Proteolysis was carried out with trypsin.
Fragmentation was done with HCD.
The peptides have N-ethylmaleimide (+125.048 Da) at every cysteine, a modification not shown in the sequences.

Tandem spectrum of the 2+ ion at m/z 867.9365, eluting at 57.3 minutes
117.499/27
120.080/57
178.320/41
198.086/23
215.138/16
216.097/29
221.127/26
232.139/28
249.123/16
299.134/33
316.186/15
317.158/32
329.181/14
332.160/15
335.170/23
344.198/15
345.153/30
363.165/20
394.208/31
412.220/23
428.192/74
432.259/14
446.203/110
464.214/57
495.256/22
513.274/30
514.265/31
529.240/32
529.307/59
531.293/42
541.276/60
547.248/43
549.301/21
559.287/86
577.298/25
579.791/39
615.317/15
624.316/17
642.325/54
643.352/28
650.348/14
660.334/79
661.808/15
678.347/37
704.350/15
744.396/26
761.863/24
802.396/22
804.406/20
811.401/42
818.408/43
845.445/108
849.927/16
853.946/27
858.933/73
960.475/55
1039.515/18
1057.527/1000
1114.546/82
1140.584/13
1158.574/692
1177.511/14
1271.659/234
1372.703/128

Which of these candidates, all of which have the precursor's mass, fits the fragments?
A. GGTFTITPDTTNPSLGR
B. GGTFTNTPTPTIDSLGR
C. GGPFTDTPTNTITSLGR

Option: A; peptide: GGTFTITPDTTNPSLGR.

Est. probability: 99%
Labelled peaks:
mz,ion
232.139,y2
432.259,y4
529.307,y5
643.352,y6
744.396,y7
845.445,y8
960.475,y9
1057.527,y10
1158.574,y11
579.791,y11^2
1271.659,y12
1372.703,y13
216.097,b3
363.165,b4
464.214,b5
577.298,b6
678.347,b7
1039.515,y10-H2O
802.396,y15-NH3^2
198.086,b3-H2O
345.153,b4-H2O
446.203,b5-H2O
559.287,b6-H2O
660.334,b7-H2O
335.170,a4
549.301,a6
650.348,a7
858.933,prec-H2O^2
215.138,internal TI
221.127,internal TF-CO
249.123,internal TF
299.134,internal NPS
316.186,internal TIT
412.220,internal NPSL
120.080,immonium F